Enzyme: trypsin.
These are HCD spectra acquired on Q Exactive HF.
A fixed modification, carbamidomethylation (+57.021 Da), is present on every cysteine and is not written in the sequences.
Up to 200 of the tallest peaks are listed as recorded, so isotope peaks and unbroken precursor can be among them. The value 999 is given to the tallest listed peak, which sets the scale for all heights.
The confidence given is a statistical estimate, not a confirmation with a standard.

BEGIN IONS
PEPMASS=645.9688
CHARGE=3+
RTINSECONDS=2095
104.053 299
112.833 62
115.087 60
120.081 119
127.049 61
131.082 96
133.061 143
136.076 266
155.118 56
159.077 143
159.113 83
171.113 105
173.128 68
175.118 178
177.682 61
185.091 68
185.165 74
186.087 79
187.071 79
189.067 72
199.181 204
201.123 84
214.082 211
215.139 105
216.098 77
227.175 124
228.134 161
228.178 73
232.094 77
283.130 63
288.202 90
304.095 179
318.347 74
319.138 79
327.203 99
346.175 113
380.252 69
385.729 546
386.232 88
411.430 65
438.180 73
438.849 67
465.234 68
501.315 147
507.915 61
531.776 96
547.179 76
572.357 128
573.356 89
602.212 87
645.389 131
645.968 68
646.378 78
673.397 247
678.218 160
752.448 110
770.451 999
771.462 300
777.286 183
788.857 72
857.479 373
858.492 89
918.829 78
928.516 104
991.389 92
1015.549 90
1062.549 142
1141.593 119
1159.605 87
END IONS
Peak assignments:
175.118 y1
288.202 y2
501.315 y4
572.357 y5
673.397 y6
770.451 y7
385.729 y7^2+
857.479 y8
928.516 y9
1015.549 y10
1159.605 y12
189.067 b2
304.095 b3
547.179 b6
678.218 b7
777.286 b8
752.448 y7-18
1141.593 y12-18
645.968 p^3+
131.082 internal-SA-28
159.077 internal-SA
185.091 internal-SP
186.087 internal-AN
187.071 internal-DA
214.082 internal-SGS-18
216.098 internal-GSA
232.094 internal-SGS
327.203 internal-NVL
104.053 immonium M
386.232 y7^2+ isotope
573.356 y5 isotope
771.462 y7 isotope
First choice: MGDADGMVSGSASPTANVLR - 0.99
PTMs: none
Monoisotopic mass: 1934.8826 Da
Error: +1.0 ppm
Explained intensity: 62%
Neutral mass: 1934.885 Da
Order taken from the database: M1-G2, A4-G6, S9-G10, N17-V18